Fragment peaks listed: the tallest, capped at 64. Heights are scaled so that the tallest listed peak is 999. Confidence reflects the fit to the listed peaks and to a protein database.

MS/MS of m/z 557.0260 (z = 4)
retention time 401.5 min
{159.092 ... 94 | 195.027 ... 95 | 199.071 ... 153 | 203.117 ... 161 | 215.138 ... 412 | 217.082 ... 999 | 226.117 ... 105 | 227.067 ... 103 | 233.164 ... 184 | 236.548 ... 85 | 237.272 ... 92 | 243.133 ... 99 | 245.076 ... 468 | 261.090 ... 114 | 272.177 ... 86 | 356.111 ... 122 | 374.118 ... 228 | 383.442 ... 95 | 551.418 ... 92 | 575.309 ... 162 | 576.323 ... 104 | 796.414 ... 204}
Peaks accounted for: {"y5": 575.309, "y13 2+": 796.414, "b2": 245.076, "b3": 374.118, "b2-H2O": 227.067, "b3-H2O": 356.111, "a2": 217.082, "internal TI": 215.138, "internal EL": 243.133, "internal ME": 261.090, "immonium W": 159.092}
Top hit: DEELFMEWLKDTIDANKK
Assignment confidence: 60%

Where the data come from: The sample derives from Trichoplax sp. H2. The sample: material: whole animals. Protein digestion was performed with trypsin. How were the spectra acquired? On Q Exactive, using HCD.